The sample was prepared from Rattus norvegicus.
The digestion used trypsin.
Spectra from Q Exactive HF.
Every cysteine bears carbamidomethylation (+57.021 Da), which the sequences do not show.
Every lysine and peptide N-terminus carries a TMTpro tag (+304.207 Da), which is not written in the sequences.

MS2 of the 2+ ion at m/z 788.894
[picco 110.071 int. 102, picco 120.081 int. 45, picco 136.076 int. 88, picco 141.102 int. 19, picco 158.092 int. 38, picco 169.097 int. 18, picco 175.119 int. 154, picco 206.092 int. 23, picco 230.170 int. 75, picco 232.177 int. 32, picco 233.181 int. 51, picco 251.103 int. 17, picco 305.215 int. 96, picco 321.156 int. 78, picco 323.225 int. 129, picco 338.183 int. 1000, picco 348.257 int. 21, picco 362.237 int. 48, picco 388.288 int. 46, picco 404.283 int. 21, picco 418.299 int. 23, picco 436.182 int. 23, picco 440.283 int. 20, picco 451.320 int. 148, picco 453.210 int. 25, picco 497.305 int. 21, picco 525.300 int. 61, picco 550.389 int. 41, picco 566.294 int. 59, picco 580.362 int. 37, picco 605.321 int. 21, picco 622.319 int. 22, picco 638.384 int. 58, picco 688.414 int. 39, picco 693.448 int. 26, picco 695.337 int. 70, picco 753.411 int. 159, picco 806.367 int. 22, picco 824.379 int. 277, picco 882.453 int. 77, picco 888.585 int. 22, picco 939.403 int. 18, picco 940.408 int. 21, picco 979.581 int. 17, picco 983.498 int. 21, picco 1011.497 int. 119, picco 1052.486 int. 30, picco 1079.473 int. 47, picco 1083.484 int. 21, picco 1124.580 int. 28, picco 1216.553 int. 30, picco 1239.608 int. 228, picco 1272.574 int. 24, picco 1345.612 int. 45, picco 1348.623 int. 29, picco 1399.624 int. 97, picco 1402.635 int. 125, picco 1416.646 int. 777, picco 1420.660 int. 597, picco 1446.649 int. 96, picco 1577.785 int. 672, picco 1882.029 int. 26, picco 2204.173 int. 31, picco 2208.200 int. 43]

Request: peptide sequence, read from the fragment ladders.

The precursor has m/z 788.894 and charge 2+, which gives a neutral mass of 1575.773 Da.

The y series is read from the C-terminus and starts from water plus a proton (19.018):
y1 175.119: +156.101 = R
y2 338.183: +163.064 = Y
y3 453.210: +115.027 = D
y4 566.294: +113.084 = L/I
y5 695.337: +129.043 = E
y6 824.379: +129.042 = E
y7 939.403: +115.024 = D
y8 1052.486: +113.083 = L/I
The gap from the last y ion to the whole peptide (MH+) is 524.29, which corresponds to a gap (could be G + Y, after taking off the terminal +304.21, in either order)

b series read N-terminus first; origin at a proton (1.007):
b1 362.237: +361.230 = G with the terminal +304.21
b2 525.300: +163.063 = Y
b3 638.384: +113.084 = L/I
b4 753.411: +115.027 = D
b5 882.453: +129.042 = E
b6 1011.497: +129.044 = E
b7 1124.580: +113.083 = L/I
b8 1239.608: +115.028 = D
(MH+ - H2O) less the final b ion: 319.16 = a gap (could be R + Y, in either order)

The matching peptide is GYLDEELDYR; 1575.774 Da is its calculated mass. The steps do not tell L from I, so the letters chosen there are not shown by the ladders.

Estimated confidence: 0.99
Peak labels:
175.12  y1
338.18  y2
453.21  y3
566.29  y4
695.34  y5
824.38  y6
939.40  y7
1052.49  y8
362.24  b1
525.30  b2
638.38  b3
753.41  b4
882.45  b5
1011.50  b6
1124.58  b7
1239.61  b8
158.09  y1-NH3
321.16  y2-NH3
436.18  y3-NH3
806.37  y6-H2O
497.31  a2
983.50  a6
136.08  imm. Y
305.22  whole tag